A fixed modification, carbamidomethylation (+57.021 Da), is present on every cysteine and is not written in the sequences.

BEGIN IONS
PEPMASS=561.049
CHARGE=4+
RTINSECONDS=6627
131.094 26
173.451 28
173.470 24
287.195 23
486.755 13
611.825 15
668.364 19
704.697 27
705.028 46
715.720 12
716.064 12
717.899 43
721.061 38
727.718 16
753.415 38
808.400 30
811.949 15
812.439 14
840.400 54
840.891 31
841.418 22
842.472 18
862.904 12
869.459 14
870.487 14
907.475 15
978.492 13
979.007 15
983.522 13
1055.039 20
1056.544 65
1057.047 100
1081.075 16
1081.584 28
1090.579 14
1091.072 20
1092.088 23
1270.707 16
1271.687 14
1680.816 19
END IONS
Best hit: LYPNMTAVLLHNSQLDQRK
How sure: good, 90%
Not ruled out: none
PTMs: none; Calculated mass: 2240.1736 Da; Explained intensity: 51%; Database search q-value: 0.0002
Peak identities: z1 at 131.09 | z2 at 287.20 | z8^2 at 486.76 | z10^2 at 611.83 | z11^2 at 668.36 | z12^2 at 717.90 | z13^2 at 753.42 | z15^2 at 869.46 | c7 at 808.40 | c8 at 907.48 | c11 at 1270.71 | c17^2 at 978.49 | c18^2 at 1056.54 | c18^3 at 704.70 | c18^3 13C at 705.03 | c18^2 13C at 1057.05

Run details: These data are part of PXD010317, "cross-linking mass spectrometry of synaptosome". Organism: Mus musculus. The sample: run type: fraction series; strain: C57BL/6; material: hippocampus; extract: synaptosome fraction; treatment: DSSO cross-linking; fraction: SCX fraction 18. Proteins were digested with trypsin. MS2 spectra: ETD, acquired on LTQ Orbitrap Elite.